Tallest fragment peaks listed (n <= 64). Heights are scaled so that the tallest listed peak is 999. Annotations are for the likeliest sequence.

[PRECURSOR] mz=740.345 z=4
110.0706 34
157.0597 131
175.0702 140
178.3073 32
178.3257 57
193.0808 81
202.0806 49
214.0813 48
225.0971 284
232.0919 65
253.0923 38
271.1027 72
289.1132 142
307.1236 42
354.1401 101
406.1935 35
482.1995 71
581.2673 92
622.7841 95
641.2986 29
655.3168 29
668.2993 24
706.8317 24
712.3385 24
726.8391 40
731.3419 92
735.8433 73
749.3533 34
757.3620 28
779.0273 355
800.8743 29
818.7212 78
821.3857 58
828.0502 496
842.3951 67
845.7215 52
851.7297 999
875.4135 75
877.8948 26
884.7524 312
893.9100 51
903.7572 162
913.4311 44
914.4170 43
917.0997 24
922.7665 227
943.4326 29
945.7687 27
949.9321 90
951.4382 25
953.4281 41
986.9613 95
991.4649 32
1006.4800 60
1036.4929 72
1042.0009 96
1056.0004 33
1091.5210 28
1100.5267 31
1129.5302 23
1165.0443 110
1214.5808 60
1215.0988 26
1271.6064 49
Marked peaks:
193.08 → y2+ +SS
307.12 → y4+ +GG
406.19 → y5+ +V
712.34 → y22+++
731.34 → y23+++ +G
225.10 → b2+ +SH
354.14 → b3+ +E
482.20 → b4+ +Q
581.27 → b5+ +V
668.30 → b6+ +S
953.43 → b9+ +VGE
622.78 → b12++ +GPH
706.83 → b14++ +PA
757.36 → b15++ +T
821.39 → b16++ +Q
914.42 → b18++ +EG
949.93 → b19++ +A
1006.48 → b20++ +L
1042.00 → b21++ +A
779.03 → b23+++ +HD
828.05 → b24+++ +F
851.73 → b25+++ +A
884.75 → b26+++ +V
903.76 → b27+++ +G
922.77 → b28+++ +G
175.07 → y2-H2O+
232.09 → y3-H2O+
289.11 → y4-H2O+
800.87 → y17-NH3++
749.35 → b7-H2O+
735.84 → prec-H2O++++
202.08 → int. GGS
253.09 → int. HD
110.07 → H immonium
Assignment: SHEQVSVGEGPHPATQEGALAHDFAVGGSS
Conf.: 0.99
Could also be: none in contention
PTMs: none
Calculated monoisotopic mass: 2957.3540 Da
Backbone bonds with an ion: 22 of 29
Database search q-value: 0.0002
Protein: BY PROTMAP: gi|472586646|gb|EMS24165.1| arrestin/PY protein 1 [Rhodosporidium toruloides NP11] gi|647398058|emb|CDR41665.1| RHTO0S06e03994g1_1 [Rhodosporidium toruloides] (FGENESH: predicted gene_3.343, A0A0K3CFP9)
Organism: Rhodotorula toruloides

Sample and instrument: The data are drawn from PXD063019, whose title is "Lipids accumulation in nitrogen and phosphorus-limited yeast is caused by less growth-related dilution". Species in the dataset: Yarrowia lipolytica and Rhodotorula toruloides. The sample: strain: IFO0880; material: cells; method: label-free data-dependent acquisition, Orbitrap Fusion Lumos. enzyme=trypsin. Fragmentation mode: HCD.